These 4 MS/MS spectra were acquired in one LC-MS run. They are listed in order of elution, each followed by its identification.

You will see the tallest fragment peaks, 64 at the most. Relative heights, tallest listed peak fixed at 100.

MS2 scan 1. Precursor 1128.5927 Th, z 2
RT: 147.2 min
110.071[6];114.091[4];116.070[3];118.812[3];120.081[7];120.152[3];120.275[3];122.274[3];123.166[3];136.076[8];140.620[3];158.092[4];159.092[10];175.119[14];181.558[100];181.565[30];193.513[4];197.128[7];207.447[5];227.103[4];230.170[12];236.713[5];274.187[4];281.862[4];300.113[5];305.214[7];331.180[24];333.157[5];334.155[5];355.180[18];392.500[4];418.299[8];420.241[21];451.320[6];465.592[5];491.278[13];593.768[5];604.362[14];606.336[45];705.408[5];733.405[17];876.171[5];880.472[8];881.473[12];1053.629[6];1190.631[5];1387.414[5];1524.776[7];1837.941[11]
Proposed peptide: [TMTpro]-DALEFWLQAGVDGFQVR at M+1
Estimated confidence: fairly confident, 90%
Next best: [TMTpro]-DALEFWLQ[Deamidated]AGVDGFQVR - doubtful, 10%
A deamidated peptide is hard to tell from a heavier isotope of the unmodified one.
Modified residues: a TMTpro tag on the N-terminus | From protein: Amino acid transporter heavy chain SLC3A2 (SLC3A2, P08195) | Organism: Homo sapiens | Order not fixed by the main ion series: W6-D12, G13-Q15
Annotation, taking the likeliest candidate:
- Imm-F, 120.081
- y1-NH3+, 158.092
- Imm-W, 159.092
- y1+, 175.119
- y2+, 274.187
- cleaved tag, 305.214
- internal GFQ, 333.157
- b1+, 420.241
- b2+, 491.278
- b3+, 604.362
- y5+, 606.336
- a4+, 705.408
- b4+, 733.405
- b5+, 880.472
- b5+ 13C, 881.473

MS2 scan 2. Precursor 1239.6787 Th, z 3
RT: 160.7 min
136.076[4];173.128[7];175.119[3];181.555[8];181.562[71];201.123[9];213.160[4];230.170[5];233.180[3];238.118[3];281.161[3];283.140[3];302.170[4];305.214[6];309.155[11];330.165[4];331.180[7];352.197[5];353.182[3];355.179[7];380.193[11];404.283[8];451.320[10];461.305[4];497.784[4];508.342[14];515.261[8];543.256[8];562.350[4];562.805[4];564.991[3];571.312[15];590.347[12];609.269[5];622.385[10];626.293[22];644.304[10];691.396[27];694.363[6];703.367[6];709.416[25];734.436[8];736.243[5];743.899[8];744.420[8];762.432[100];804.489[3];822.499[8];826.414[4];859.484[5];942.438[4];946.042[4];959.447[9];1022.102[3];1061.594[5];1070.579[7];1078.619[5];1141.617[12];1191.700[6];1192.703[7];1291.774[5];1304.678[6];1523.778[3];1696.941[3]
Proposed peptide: [TMTpro]-VGETAPPNAYTVTDLVEYSIVIQQLSNGK[TMTpro] at M+2
Estimated confidence: confident, 99%
Next best: none
Modified residues: a TMTpro tag on the N-terminus and a TMTpro tag on K29 | From protein: Dolichyl-diphosphooligosaccharide--protein glycosyltransferase 48 kDa subunit (DDOST, P39656) | Organism: Homo sapiens | Order not fixed by the main ion series: P7-N8, T11-V21
Annotation:
- Imm-Y, 136.076
- internal TV-CO, 173.128
- internal TV, 201.123
- internal LV, 213.160
- internal PNA, 283.140
- internal TVT, 302.170
- cleaved tag, 305.214
- internal PPN, 309.155
- internal TDL, 330.165
- internal APPN, 380.193
- b1+, 404.283
- y1+, 451.320
- b2+, 461.305
- y2+, 508.342
- internal PPNAY, 543.256
- a3+, 562.350
- b3+, 590.347
- y3+, 622.385
- internal PPNAYT, 644.304
- b4+, 691.396
- y4+, 709.416
- a5+, 734.436
- b5-H2O+, 744.420
- b5+, 762.432
- y5-H2O+, 804.489
- y5+, 822.499
- b6+, 859.484
- y7-NH3+, 1061.594
- b8+, 1070.579
- y7+, 1078.619
- b9+, 1141.617
- y8+, 1191.700
- y8+ 13C, 1192.703
- b10+, 1304.678

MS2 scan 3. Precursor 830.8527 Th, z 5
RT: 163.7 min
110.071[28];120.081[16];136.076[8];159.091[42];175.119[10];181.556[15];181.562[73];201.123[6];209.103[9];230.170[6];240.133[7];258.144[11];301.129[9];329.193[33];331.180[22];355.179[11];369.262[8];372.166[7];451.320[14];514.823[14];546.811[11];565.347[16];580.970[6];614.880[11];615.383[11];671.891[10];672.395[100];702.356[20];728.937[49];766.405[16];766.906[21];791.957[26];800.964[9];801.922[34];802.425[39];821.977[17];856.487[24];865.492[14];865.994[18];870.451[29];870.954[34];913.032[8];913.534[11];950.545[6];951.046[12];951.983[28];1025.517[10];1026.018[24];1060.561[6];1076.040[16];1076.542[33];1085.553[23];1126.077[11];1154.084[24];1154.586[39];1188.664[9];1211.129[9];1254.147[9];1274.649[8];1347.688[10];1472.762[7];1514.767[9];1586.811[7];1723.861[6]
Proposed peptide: [TMTpro]-K[TMTpro]YGATVDLWSIGVTFYHAATGSLPFRPFEGPR at M+1
Estimated confidence: confident, 99%
Next best: none
Modified residues: a TMTpro tag on the N-terminus and a TMTpro tag on K1 | From protein: Serine/threonine-protein kinase TBK1 (TBK1, Q9UHD2) | Organism: Homo sapiens | Order not fixed by the main ion series: Y2-A4, A19-R26, P27-E29, G30-P31
Annotation:
- Imm-H, 110.071
- Imm-F, 120.081
- Imm-Y, 136.076
- Imm-W, 159.091
- y1+, 175.119
- internal TV, 201.123
- internal HA, 209.103
- internal SIG-H2O, 240.133
- internal SIG, 258.144
- internal YH, 301.129
- y3+, 329.193
- b1++, 369.262
- internal YHA, 372.166
- b4++, 514.823
- b5++, 565.347
- b6++, 614.880
- b6++ 13C, 615.383
- b7++, 672.395
- y6+, 702.356
- b8++, 728.937
- y14++, 766.405
- y14++ 13C, 766.906
- y15++, 801.922
- y15++ 13C, 802.425
- b9++, 821.977
- b10-H2O++, 856.487
- b10++, 865.492
- b10++ 13C, 865.994
- y16++, 870.451
- y16++ 13C, 870.954
- b11-H2O++, 913.032
- b11-H2O++ 13C, 913.534
- b12++, 950.545
- b12++ 13C, 951.046
- y17++, 951.983
- y18++, 1025.517
- y18++ 13C, 1026.018
- y19++, 1076.040
- y19++ 13C, 1076.542
- y9-NH3+, 1085.553
- y21++, 1154.084
- y21++ 13C, 1154.586
- y23++, 1254.147
- y14-NH3+, 1514.767

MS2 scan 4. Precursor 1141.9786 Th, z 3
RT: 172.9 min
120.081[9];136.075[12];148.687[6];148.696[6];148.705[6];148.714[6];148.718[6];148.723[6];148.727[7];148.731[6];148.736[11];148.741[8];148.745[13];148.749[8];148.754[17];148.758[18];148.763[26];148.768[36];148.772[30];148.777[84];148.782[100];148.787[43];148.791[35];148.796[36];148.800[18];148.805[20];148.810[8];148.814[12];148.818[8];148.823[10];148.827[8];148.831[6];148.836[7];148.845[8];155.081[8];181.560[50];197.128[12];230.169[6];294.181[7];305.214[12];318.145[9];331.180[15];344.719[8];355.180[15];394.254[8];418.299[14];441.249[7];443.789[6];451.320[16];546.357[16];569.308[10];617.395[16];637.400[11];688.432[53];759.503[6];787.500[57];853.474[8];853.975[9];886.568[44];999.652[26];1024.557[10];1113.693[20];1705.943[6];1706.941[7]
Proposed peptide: [TMTpro]-LQAAVVLNPGYSSIPPVFQLC[Carbamidomethyl]LNWK[TMTpro] at M+1
Estimated confidence: confident, 99%
Next best: none
Modified residues: a TMTpro tag on the N-terminus, carbamidomethylation on C21 and a TMTpro tag on K25 | From protein: THO complex subunit 5 (THOC5, Q13769) | Organism: Homo sapiens | Order not fixed by the main ion series: P9-I14, P15-L20, C21-N23
Annotation:
- Imm-F, 120.081
- Imm-Y, 136.075
- internal PPV, 294.181
- cleaved tag, 305.214
- internal PGY, 318.145
- b1+, 418.299
- internal PPVF, 441.249
- y1+, 451.320
- b2+, 546.357
- internal PPVFQ, 569.308
- b3+, 617.395
- y2+, 637.400
- b4+, 688.432
- a5+, 759.503
- b5+, 787.500
- y11++, 853.474
- y11++ 13C, 853.975
- b6+, 886.568
- b7+, 999.652
- y5+, 1024.557
- b8+, 1113.693
- y11+, 1705.943
- y11+ 13C, 1706.941

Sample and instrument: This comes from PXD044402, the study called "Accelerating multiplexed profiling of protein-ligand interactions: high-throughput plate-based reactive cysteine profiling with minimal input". The biological source of the sample is Homo sapiens. HEK293T lysate (10–20 µg) treated with compounds (50 µM, 1 h), DBIA probe labelling, SP3 one-pot digestion (Lys-C/trypsin), TMT 18-plex labelling, streptavidin enrichment of probe-labelled cysteine peptides, fractionation, Orbitrap Eclipse LC-MS/MS. Conditions of this sample: strain: HEK293T; material: cell lysate; extract: DBIA-labelled cysteine peptides, streptavidin enrichment. Proteolysis was carried out with trypsin. The spectra come from Orbitrap Eclipse, and fragmentation was by HCD.